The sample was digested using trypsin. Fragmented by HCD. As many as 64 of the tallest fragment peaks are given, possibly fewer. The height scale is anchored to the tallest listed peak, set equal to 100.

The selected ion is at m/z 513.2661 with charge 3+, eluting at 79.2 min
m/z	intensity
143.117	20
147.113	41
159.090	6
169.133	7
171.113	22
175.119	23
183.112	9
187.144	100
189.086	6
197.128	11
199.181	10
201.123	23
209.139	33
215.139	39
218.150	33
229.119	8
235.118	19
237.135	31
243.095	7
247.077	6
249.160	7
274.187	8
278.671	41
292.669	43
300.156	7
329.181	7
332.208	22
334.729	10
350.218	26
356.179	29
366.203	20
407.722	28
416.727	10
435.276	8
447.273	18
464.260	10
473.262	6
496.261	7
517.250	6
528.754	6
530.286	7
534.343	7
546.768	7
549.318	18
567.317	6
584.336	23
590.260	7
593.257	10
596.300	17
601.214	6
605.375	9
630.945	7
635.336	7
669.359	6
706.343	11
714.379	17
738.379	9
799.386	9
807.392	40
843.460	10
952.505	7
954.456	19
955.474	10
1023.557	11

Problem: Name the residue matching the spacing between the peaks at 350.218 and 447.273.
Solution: The peaks are 97.055 apart, matching proline (P) with residue mass 97.053.

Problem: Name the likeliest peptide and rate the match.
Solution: HVIPHFTIMDEAK (99%)

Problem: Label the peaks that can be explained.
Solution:
y1	147.113
TI-CO internal	187.144
TI-H2O internal	197.128
y2-NH3	201.123
a2	209.139
TI internal	215.139
y2	218.150
PH internal	235.118
b2	237.135
b5²⁺	292.669
y3-H2O	329.181
b3-H2O	332.208
b3	350.218
b6²⁺	366.203
b7-H2O²⁺	407.722
b7²⁺	416.727
b4	447.273
b8-H2O²⁺	464.260
b8²⁺	473.262
b5	584.336
y5	593.257
b10²⁺	596.300
y6	706.343
y7	807.392
y8	954.456

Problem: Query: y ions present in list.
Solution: y1, y2, y5, y6, y7 and y8.

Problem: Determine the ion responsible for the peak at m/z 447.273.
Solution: Assignment for m/z 447.273: b4, i.e. the first 4 residues (HVIP), charge 1+.

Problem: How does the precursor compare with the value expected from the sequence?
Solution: Error in ppm: +0.4 (calculated m/z 513.2659).

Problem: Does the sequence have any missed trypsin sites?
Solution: No, none.